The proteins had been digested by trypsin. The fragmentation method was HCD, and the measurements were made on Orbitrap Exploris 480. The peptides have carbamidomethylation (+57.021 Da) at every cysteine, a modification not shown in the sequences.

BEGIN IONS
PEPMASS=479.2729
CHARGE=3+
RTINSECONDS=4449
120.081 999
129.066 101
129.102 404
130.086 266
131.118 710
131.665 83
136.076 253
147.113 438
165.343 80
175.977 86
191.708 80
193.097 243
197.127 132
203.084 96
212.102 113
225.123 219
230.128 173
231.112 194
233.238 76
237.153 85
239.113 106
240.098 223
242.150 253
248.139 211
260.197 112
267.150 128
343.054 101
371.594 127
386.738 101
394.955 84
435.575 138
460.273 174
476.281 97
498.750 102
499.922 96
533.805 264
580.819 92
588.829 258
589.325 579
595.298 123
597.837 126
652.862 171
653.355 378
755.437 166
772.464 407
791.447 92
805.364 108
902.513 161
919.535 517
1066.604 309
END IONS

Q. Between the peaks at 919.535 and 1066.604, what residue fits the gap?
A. Taking the difference yields 147.069, in agreement with phenylalanine (F), residue mass 147.068.

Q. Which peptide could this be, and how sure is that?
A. LQQFFNERILK
Estimated probability: 99%
Other possibilities: -

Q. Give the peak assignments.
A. Imm-F (120.08), y1-H2O+ (129.10), y1-NH3+ (130.09), y1+ (147.11), b2-NH3+ (225.12), b2+ (242.15), y2+ (260.20), y6++ (386.74), y7++ (460.27), y8++ (533.81), y9-H2O++ (588.83), y9-NH3++ (589.33), y9++ (597.84), y10-H2O++ (652.86), y10-NH3++ (653.36), y6-NH3+ (755.44), y6+ (772.46), y7-NH3+ (902.51), y7+ (919.54), y8+ (1066.60)

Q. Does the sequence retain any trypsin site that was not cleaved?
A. 1 found, after R8.

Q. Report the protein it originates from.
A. Myosin heavy chain 95F isoform X1 (LOC113500466, A0A7E5W9C5), residues 481 to 491.

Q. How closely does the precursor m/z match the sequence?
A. The calculated m/z is 479.2734, so the error is -1.0 ppm.

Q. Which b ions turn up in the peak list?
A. b2.